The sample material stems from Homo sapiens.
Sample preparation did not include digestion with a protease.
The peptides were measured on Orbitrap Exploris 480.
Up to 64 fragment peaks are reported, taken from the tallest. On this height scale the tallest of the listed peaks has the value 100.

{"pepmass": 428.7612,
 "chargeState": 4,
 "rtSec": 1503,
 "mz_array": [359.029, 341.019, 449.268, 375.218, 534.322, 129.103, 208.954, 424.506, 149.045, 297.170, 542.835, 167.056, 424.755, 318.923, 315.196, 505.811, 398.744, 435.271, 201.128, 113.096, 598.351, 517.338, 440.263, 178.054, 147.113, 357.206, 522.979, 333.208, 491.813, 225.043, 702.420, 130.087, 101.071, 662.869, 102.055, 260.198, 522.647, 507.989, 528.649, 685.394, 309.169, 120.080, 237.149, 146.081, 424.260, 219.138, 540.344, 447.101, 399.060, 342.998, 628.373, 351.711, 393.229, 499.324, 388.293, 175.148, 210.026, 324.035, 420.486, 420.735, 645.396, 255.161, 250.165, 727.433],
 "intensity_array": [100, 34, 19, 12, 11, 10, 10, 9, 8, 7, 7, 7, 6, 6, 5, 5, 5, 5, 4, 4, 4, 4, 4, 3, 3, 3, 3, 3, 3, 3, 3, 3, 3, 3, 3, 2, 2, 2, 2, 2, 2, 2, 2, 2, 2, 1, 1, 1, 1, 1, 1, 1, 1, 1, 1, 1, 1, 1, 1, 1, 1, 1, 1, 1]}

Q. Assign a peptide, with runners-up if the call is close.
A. LRRQLETLGQEKLK
How sure: 99%

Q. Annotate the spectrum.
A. b7(2+) at 449.268 | b9(2+) at 534.322 | y1-H2O at 129.103 | prec-NH3(4+) at 424.506 | prec-NH3(4+) M+1 at 424.755 | b8(2+) at 505.811 | b6(2+) at 398.744 | b10(2+) at 598.351 | y4 at 517.338 | b7-H2O(2+) at 440.263 | y1 at 147.113 | b13(3+) M+1 at 522.979 | y6 at 702.420 | y1-NH3 at 130.087 | imm. Q at 101.071 | b11(2+) at 662.869 | imm. E at 102.055 | y2 at 260.198 | b13(3+) at 522.647 | y6-NH3 at 685.394 | prec-H2O(4+) at 424.260 | y5-NH3 at 628.373 | y6(2+) at 351.711 | y4-H2O at 499.324 | y3 at 388.293 | y5 at 645.396 | y4-H2O(2+) at 250.165

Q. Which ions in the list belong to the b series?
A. b6, b7, b8, b9, b10, b11 and b13.